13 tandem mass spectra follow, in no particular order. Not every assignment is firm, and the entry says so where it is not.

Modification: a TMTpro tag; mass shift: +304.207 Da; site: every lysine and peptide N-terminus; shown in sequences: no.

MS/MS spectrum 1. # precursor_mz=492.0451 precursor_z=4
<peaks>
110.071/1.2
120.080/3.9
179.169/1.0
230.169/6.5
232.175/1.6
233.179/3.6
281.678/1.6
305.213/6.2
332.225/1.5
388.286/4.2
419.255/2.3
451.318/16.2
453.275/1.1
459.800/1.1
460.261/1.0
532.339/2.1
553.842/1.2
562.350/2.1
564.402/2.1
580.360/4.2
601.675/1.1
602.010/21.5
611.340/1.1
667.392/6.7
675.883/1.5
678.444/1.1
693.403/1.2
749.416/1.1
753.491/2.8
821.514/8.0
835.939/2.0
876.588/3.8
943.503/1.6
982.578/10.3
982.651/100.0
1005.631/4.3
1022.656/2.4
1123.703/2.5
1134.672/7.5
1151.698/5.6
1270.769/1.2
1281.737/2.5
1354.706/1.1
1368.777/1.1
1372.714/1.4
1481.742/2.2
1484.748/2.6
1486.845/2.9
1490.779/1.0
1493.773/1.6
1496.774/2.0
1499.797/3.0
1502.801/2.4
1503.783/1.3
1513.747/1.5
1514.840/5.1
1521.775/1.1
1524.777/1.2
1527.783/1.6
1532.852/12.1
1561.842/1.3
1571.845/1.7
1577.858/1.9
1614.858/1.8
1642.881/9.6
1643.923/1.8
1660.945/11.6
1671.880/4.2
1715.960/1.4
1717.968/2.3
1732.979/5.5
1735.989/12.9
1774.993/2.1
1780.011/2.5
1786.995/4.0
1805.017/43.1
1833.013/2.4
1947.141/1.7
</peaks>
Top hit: RKEEFSEK
Reliability: fairly confident
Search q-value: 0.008
Source protein: Early endosome antigen 1 (Eea1, Q8BL66)
Location: 1207-1214
Fragment ions:
- 451.318: y1
- 580.360: y2
- 667.392: y3
- 943.503: y5
- 1022.656: b3
- 1151.698: b4
- 693.403: b6++
- 1514.840: b7
- 562.350: y2-H2O
- 281.678: y2-H2O++
- 1486.845: y7-H2O
- 876.588: b2-NH3
- 1005.631: b3-NH3
- 1134.672: b4-NH3
- 1281.737: b5-NH3
- 1368.777: b6-NH3
- 749.416: b7-NH3++
- 1123.703: a4
- 120.080: imm F
- 305.213: cleaved tag

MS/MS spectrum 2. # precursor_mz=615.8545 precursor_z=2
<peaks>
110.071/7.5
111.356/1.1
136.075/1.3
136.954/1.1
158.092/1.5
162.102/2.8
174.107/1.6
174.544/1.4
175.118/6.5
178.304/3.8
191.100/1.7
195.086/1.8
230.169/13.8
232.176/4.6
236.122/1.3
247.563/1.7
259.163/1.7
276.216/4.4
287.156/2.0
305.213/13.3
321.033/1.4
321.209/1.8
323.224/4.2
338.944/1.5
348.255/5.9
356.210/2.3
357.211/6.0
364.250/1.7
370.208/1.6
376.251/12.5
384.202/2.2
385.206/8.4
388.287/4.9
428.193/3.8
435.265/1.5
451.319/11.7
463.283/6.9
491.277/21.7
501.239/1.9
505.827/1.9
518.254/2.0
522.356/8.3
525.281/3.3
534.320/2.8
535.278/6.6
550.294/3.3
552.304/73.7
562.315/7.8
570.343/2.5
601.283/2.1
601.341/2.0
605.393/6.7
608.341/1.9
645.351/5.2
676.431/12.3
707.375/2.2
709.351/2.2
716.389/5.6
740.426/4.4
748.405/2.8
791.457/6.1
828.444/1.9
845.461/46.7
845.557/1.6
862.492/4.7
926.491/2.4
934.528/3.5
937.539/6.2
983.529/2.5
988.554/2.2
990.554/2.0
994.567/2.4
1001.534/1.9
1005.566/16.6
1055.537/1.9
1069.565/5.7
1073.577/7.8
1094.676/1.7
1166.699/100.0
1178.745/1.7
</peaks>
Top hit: unassigned

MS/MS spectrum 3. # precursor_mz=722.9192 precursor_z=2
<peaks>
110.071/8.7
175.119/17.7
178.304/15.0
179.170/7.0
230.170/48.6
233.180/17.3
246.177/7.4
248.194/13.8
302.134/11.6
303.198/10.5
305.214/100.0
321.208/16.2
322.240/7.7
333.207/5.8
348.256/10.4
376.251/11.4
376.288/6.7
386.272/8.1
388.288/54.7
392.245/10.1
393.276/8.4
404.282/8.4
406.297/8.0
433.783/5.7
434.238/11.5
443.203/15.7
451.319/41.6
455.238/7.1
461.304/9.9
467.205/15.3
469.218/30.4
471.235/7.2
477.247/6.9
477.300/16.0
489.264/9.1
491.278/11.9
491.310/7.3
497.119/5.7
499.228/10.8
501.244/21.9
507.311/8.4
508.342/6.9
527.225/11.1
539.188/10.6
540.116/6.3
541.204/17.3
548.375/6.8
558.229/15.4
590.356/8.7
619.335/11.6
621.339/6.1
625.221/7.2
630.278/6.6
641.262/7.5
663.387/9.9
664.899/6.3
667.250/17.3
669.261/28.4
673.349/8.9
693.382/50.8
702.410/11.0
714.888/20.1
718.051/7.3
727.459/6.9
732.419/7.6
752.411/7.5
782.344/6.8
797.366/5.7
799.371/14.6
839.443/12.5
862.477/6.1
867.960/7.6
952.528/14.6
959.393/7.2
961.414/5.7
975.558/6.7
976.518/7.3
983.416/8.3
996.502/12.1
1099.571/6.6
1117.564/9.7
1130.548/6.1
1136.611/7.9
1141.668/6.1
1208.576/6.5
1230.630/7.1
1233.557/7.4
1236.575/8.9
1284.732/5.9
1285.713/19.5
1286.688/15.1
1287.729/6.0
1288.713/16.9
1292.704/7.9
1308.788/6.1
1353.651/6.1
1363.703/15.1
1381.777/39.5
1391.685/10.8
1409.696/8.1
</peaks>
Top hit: unassigned

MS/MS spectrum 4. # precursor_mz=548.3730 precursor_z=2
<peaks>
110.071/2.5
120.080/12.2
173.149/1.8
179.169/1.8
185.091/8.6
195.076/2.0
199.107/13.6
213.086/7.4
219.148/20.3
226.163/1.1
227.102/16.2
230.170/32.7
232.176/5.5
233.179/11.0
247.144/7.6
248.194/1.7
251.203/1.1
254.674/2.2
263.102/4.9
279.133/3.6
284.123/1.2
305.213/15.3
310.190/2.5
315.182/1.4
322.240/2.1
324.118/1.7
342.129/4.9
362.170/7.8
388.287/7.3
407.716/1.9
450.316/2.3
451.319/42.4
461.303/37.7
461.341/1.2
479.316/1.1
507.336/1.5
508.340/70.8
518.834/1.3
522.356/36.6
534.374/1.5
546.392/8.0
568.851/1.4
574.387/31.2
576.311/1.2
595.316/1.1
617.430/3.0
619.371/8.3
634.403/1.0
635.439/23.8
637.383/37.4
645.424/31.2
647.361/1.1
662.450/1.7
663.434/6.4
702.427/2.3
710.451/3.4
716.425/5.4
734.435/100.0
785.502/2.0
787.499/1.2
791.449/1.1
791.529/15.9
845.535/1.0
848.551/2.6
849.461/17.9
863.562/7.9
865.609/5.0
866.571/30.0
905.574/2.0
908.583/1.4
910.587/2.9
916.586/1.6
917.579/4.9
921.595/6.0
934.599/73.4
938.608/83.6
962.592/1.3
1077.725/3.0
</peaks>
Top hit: no confident match

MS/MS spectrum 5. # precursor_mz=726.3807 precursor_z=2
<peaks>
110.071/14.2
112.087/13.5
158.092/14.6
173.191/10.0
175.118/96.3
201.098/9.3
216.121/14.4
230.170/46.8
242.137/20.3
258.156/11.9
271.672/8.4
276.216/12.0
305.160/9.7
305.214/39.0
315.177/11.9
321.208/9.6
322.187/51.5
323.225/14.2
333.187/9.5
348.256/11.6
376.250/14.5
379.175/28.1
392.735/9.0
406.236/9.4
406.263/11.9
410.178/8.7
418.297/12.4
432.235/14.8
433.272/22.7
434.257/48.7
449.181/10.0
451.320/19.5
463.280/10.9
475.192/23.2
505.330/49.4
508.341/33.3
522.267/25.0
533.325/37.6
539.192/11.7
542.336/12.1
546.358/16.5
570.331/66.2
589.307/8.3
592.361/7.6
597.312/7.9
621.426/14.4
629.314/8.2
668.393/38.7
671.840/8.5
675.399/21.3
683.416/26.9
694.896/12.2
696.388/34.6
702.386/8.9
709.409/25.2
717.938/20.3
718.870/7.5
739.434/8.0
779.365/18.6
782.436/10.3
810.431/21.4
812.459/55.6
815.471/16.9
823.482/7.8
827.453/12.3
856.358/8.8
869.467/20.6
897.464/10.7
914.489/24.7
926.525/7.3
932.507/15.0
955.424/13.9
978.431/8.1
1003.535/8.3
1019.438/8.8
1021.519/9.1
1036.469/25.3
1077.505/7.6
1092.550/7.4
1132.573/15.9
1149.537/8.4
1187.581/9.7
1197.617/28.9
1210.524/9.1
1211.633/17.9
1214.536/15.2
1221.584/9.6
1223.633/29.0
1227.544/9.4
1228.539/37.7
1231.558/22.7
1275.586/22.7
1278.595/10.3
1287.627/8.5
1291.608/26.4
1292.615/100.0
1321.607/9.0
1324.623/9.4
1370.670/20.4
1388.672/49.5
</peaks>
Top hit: unassigned

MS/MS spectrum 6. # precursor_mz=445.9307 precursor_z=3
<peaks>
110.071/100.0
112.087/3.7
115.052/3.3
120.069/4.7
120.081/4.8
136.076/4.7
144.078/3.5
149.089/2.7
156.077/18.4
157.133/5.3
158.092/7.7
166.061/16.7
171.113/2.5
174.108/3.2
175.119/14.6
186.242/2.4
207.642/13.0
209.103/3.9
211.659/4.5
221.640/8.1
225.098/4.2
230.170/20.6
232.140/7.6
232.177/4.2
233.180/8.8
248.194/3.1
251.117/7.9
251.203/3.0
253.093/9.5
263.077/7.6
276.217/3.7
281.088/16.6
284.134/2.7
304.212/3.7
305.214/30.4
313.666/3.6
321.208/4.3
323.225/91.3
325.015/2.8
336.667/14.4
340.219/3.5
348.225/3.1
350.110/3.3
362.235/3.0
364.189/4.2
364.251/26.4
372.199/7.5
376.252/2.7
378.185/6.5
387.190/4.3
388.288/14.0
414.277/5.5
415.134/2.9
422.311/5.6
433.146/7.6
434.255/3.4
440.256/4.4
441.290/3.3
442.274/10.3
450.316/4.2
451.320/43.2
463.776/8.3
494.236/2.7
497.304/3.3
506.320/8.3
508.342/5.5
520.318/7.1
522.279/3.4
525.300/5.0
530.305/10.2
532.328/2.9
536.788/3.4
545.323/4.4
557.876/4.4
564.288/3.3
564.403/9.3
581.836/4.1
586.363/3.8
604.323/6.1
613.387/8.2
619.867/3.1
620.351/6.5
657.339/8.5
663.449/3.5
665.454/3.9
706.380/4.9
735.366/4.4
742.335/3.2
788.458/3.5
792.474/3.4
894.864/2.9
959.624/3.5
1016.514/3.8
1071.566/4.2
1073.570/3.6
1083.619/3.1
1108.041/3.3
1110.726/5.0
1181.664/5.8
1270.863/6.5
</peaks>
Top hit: no confident match

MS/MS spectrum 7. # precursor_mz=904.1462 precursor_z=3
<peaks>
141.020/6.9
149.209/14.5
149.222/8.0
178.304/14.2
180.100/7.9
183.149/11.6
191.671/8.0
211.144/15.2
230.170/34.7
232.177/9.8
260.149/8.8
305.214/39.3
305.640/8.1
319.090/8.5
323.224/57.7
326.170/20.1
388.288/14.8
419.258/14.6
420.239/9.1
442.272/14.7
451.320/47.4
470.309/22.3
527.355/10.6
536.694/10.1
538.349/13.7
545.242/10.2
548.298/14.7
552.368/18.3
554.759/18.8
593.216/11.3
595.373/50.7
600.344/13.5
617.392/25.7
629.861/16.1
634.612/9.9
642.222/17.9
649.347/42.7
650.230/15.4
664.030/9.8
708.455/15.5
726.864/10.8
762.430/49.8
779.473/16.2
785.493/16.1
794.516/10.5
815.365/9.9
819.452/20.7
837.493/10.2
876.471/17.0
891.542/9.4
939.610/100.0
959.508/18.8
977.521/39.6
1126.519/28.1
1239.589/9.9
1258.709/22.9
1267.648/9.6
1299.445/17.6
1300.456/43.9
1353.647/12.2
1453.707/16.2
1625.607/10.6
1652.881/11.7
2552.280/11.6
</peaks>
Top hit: no reliable match

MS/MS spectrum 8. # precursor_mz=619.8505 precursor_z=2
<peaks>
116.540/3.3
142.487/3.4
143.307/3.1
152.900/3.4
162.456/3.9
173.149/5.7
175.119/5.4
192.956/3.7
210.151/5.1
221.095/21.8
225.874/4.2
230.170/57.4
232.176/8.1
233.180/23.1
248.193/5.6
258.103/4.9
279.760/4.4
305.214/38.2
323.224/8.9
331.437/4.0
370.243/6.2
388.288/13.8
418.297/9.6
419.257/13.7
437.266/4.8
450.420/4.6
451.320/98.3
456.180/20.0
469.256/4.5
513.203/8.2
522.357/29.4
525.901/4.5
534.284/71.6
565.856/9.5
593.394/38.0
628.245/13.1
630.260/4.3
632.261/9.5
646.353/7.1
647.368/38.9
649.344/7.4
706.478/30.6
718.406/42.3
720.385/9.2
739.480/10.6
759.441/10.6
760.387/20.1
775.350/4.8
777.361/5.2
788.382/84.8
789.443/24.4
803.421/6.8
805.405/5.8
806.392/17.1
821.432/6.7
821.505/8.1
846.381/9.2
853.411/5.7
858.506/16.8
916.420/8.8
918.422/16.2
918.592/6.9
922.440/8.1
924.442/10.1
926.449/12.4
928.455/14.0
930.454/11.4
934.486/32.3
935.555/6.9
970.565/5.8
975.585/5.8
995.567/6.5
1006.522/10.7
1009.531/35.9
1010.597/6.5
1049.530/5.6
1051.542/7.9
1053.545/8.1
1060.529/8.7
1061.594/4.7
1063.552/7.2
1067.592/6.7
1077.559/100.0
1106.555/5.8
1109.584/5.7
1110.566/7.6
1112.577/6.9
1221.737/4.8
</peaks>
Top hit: no confident match

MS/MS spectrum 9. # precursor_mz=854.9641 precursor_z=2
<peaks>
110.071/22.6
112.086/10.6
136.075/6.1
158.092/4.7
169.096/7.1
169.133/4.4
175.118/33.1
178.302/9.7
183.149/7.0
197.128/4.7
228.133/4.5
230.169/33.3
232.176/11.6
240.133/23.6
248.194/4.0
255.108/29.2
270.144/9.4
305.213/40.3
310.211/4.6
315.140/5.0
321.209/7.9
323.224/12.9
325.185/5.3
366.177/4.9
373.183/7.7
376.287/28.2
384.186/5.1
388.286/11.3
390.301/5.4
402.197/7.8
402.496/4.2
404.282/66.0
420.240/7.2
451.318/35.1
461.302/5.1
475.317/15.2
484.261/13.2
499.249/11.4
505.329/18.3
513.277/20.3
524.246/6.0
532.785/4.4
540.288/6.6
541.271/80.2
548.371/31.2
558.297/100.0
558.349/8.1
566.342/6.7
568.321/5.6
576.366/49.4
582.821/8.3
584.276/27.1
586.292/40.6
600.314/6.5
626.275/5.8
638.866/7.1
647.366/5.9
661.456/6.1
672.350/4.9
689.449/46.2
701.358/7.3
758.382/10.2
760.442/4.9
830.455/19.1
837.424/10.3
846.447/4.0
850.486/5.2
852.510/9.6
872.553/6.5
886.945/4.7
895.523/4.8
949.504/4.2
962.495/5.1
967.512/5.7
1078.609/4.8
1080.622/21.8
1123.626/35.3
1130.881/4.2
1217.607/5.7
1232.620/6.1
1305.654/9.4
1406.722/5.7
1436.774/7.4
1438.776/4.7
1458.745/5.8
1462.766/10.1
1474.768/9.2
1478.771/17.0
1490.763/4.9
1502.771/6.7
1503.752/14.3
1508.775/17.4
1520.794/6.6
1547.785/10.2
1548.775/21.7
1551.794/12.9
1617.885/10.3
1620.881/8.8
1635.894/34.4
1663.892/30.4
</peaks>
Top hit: unidentified

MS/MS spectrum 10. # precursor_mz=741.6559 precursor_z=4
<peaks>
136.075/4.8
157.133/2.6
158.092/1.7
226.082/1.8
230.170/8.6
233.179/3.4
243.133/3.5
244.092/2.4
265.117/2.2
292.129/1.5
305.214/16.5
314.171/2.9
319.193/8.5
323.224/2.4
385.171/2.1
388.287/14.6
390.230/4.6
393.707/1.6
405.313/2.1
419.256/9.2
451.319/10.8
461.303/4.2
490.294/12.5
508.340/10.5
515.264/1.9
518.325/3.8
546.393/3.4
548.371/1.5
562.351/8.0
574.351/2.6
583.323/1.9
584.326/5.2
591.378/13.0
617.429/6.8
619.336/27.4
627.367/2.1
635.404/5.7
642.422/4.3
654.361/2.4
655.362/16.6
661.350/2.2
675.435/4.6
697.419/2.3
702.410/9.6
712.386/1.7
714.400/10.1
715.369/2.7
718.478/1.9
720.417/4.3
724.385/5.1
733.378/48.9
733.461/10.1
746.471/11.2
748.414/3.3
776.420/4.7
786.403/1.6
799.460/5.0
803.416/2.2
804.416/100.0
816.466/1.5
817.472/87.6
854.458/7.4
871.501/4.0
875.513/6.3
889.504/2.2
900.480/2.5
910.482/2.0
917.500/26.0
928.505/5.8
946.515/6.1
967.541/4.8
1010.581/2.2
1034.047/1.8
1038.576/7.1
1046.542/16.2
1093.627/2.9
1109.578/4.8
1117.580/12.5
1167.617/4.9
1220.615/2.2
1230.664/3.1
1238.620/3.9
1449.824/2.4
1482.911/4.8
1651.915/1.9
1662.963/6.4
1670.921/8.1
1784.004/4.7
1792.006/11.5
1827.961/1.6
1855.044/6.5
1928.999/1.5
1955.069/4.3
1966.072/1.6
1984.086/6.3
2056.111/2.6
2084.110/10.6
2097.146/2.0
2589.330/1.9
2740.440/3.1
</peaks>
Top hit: no peptide assigned

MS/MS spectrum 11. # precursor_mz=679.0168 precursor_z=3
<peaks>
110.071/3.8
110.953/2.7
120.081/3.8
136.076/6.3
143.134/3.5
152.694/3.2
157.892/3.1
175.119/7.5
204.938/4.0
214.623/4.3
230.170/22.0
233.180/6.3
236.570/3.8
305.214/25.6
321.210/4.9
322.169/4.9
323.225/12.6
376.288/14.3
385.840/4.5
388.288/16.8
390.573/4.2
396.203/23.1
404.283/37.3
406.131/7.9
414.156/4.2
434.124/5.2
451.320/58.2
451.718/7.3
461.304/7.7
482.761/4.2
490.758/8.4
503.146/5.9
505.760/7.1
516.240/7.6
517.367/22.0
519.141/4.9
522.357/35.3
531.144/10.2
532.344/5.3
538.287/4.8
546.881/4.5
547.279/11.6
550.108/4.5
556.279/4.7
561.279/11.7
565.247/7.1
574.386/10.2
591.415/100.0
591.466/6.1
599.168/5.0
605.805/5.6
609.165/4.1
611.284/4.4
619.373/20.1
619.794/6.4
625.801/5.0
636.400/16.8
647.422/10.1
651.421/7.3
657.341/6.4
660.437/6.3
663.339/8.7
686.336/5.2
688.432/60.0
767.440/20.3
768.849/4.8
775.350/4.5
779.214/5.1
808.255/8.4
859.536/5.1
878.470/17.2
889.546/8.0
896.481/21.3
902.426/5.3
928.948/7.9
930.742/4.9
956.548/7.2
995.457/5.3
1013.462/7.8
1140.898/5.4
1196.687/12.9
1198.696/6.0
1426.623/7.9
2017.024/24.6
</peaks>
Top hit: no reliable match

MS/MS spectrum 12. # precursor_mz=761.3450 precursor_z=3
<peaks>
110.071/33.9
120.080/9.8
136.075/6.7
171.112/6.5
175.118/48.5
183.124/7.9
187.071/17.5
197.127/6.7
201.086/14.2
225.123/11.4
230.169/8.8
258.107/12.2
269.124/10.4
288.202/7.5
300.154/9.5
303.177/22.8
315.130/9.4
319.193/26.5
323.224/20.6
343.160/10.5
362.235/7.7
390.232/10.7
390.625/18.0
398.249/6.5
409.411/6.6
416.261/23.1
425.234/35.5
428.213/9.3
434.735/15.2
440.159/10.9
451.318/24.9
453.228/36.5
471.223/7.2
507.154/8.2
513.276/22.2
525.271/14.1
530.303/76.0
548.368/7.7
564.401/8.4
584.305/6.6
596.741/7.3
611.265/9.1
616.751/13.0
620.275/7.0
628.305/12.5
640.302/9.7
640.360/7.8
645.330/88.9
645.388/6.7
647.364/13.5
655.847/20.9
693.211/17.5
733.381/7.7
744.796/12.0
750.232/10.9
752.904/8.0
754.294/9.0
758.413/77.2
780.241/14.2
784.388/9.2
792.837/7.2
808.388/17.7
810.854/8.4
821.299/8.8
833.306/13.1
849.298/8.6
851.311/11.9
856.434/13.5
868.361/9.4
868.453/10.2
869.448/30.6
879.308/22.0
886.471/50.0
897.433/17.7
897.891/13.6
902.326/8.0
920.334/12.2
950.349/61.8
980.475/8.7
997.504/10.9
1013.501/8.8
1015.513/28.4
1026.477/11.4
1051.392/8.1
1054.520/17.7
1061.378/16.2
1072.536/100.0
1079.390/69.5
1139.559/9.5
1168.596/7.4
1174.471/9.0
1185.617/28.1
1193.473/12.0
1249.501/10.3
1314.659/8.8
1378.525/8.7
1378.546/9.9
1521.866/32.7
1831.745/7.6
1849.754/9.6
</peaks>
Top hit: unidentified

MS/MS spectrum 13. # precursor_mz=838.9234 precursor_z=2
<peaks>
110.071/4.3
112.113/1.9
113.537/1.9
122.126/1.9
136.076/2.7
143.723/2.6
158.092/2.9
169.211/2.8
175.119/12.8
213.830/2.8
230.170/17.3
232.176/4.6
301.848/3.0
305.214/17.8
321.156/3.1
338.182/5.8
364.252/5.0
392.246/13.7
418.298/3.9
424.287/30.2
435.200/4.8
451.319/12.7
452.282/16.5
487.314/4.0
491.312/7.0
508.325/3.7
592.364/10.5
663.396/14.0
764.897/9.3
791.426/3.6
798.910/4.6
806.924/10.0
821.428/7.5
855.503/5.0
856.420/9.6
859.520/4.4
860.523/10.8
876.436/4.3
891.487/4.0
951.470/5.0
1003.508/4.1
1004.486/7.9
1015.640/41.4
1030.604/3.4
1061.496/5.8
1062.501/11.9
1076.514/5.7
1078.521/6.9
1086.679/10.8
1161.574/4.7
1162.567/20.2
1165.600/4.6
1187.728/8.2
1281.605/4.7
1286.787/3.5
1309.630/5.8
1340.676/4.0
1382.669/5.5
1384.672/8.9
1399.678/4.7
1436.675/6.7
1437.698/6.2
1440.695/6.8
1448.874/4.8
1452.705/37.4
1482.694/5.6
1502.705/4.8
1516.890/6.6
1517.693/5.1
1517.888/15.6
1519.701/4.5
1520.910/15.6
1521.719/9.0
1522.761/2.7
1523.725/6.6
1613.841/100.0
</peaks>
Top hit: FM(+15.99)QEVAAQNYR
Reliability: leaning
Fragment ions:
- 175.119: y1
- 338.182: y2
- 821.428: y7
- 1078.521: y9
- 452.282: b1
- 856.420: b4
- 1502.705: b10
- 158.092: y1-NH3
- 321.156: y2-NH3
- 435.200: y3-NH3
- 1061.496: y9-NH3
- 891.487: b5-CH4SO
- 424.287: a1
- 806.924: prec-CH4SO++
- 136.076: imm Y
- 305.214: cleaved tag

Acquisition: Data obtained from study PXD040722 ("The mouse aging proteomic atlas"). Taxonomy: Mus musculus. Enzyme used for proteolysis: trypsin. Data were collected on Orbitrap Fusion Lumos.